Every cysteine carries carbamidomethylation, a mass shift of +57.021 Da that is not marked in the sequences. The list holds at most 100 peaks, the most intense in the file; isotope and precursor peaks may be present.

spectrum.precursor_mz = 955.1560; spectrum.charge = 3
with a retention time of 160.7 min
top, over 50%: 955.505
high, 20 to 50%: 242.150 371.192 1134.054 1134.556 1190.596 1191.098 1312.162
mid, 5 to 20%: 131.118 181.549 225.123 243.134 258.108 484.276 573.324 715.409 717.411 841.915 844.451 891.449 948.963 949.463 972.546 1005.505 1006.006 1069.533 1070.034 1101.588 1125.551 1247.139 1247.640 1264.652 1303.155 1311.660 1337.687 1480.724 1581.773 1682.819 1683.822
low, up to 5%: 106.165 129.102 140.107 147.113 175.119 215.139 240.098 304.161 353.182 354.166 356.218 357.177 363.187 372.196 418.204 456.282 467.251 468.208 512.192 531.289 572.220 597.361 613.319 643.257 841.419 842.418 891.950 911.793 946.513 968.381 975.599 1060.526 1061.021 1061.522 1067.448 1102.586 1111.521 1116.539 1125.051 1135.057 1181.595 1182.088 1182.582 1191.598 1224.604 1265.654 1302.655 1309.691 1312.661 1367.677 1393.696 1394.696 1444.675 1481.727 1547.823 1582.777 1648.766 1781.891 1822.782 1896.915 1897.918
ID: IQEIIEQLDVTTSEYEKEK(prop)LNER
Conf.: 0.90
Also possible: none close
PTMs: propionylation on K19 | Error: -1.3 ppm | Intensity explained: 70% | Cleavages seen: 21 of 22 | Protein: 60 kDa heat shock protein, mitochondrial (HSPD1, P10809) | Protein's organism: Homo sapiens
Ion assignments: 371.19 b3, 1191.10 y19(2+) M+1, 242.15 b2, 1312.16 y21(2+) M+1, 1190.60 y19(2+), 1134.05 y18(2+), 1134.56 y18(2+) M+1, 1311.66 y21(2+), 484.28 b4, 1682.82 y13, 1005.51 y16(2+), 1247.14 y20(2+), 948.96 y15(2+), 1069.53 y17(2+), 1247.64 y20(2+) M+1, 1480.72 y11, 1581.77 y12, 1006.01 y16(2+) M+1, 258.11 QE internal, 1264.65 y9, 225.12 b2-NH3, 1683.82 y13 M+1, 1070.03 y17(2+) M+1, 1125.55 y18-NH3(2+), 841.92 y13(2+), 949.46 y15(2+) M+1, 243.13 EI internal, 844.45 y6, 1101.59 y8, 972.55 y7, 715.41 y5, 891.45 y14(2+), 1303.16 y21-H2O(2+) M+1, 1061.02 y17-NH3(2+), 1393.70 y10, 1896.92 y15, 891.95 y14(2+) M+1, 1182.58 y19-H2O(2+) M+2, 1582.78 y12 M+1, 1481.73 y11 M+1, 354.17 b3-NH3, 1125.05 y18-H2O(2+), 372.20 b3 M+1, 1312.66 y21(2+) M+2, 1302.66 y21-H2O(2+), 1061.52 y17-NH3(2+) M+1, 418.20 y3, 175.12 y1, 456.28 a4, 1265.65 y9 M+1, 531.29 y4, 240.10 QE-H2O internal, 842.42 y13(2+) M+1, 1181.60 y19-H2O(2+), 353.18 b3-H2O, 215.14 EI-CO internal, 1060.53 y17-H2O(2+), 467.25 b4-NH3, 1191.60 y19(2+) M+2, 1781.89 y14, 356.22 EII internal, 357.18 QLD internal, 1102.59 y8 M+1, 597.36 b5, 1897.92 y15 M+1, 1182.09 y19-H2O(2+) M+1, 1394.70 y10 M+1, 304.16 y2, 1135.06 y18(2+) M+2

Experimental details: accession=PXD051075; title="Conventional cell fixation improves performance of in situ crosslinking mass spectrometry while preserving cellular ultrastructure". Species listed for the study: Escherichia coli and Homo sapiens. Conditions of this sample: strain: A549; material: cells; treatment: 4% formaldehyde fixation; dose: 1 mM labeling reagent; time: 30 min labeling; medium: Ham's F-12K with 10% FBS. Digest: trypsin. How were the spectra acquired? On Orbitrap Eclipse, using HCD.